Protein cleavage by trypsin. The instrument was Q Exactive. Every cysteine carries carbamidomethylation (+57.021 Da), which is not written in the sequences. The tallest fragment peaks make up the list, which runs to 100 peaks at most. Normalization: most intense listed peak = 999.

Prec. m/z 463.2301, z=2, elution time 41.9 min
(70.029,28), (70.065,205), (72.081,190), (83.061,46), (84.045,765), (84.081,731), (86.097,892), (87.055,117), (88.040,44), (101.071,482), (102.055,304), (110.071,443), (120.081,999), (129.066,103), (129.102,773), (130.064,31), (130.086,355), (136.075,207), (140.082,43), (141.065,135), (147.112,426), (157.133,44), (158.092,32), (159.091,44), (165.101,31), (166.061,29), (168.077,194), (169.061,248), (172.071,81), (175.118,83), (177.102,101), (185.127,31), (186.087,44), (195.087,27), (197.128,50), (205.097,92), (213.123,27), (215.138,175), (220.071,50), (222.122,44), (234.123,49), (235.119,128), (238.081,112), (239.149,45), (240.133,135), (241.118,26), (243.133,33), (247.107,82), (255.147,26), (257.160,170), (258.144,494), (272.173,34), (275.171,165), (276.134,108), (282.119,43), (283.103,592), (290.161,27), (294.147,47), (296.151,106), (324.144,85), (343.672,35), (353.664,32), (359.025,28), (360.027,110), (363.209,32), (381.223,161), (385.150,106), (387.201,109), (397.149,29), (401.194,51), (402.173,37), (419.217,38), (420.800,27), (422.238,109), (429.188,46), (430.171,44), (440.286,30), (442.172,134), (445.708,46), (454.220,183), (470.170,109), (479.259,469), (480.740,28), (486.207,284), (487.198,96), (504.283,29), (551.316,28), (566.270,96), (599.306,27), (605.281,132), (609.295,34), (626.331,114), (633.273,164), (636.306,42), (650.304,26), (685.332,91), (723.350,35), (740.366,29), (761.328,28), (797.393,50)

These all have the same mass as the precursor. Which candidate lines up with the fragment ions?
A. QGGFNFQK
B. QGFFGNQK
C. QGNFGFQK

The answer is C, QGNFGFQK. Ion matches (b and y): 6 for A, 5 for B and 9 for C.

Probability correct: 99%
Interpreted peaks:
- immonium Q-NH3, 84.045
- immonium K-NH3, 84.081
- immonium N, 87.055
- a1+, 101.071
- immonium F, 120.081
- y1-H2O+, 129.102
- y1-NH3+, 130.086
- y1+, 147.112
- a2+, 158.092
- b2-H2O+, 168.077
- b2-NH3+, 169.061
- int GN, 172.071
- int FG-CO, 177.102
- b2+, 186.087
- int FG, 205.097
- y4++, 240.133
- y2-H2O+, 257.160
- y2-NH3+, 258.144
- y2+, 275.171
- int FQ, 276.134
- b3-H2O+, 282.119
- b3-NH3+, 283.103
- y3+, 422.238
- b4-H2O+, 429.188
- b4-NH3+, 430.171
- precursor-H2O++, 454.220
- y4+, 479.259
- b5-H2O+, 486.207
- y5-NH3+, 609.295
- y5+, 626.331
- b6-H2O+, 633.273
- y6-NH3+, 723.350
- y6+, 740.366
- b7-H2O+, 761.328
- y7+, 797.393